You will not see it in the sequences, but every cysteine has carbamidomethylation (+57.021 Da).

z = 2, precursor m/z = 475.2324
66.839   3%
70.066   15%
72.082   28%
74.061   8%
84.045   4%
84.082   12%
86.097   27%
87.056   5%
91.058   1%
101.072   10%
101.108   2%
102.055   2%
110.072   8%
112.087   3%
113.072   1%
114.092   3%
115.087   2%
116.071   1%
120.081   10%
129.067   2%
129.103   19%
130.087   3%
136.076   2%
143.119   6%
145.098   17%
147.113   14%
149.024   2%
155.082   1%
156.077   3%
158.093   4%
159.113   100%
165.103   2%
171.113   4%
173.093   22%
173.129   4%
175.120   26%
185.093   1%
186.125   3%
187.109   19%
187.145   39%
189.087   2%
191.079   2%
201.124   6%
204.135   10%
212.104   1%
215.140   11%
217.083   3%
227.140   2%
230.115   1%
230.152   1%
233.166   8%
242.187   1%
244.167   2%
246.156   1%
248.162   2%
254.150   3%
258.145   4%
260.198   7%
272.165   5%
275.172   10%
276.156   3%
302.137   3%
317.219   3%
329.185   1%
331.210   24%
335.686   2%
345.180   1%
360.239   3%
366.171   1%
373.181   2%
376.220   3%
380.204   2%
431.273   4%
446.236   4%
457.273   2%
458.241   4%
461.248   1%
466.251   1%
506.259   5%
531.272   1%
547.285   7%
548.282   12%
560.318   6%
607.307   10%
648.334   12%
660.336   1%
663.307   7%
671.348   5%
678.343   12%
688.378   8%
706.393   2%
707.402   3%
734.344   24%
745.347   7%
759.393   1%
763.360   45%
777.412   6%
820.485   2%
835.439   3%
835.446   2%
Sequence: SVDTTDGVR - 99%
Modifications: none; Chemical formula: C37H64N12O17; Theoretical neutral mass: 948.4512 Da; Mass error: -1.0 ppm; Intensity explained: 38%; From protein: D-glycero-alpha-D-manno-heptose 1-phosphate guanylyltransferase (hddC2, A0ABY3ZGF4); Location: 775-783; Species: Streptomyces rimosus; Order taken from the database: S1-V2, G7-V8
Explained peaks:
72.082	immonium V
74.061	immonium T
112.087	immonium R-NH3
158.093	y1-NH3
159.113	a2
175.120	y1
187.109	b2
302.137	b3
331.210	y3
373.181	y7-H2O++
446.236	y4
547.285	y5
648.334	y6
745.347	y7-H2O
763.360	y7

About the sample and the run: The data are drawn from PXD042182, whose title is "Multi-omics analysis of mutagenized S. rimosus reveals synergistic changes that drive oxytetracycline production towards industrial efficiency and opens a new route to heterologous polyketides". The sample under study is from Streptomyces rimosus subsp. rimosus. Proteolysis: trypsin. Note that the instrument was Q Exactive HF. These are deconvoluted peaks, so an ion of higher charge, the precursor included, can appear at its 1+ m/z.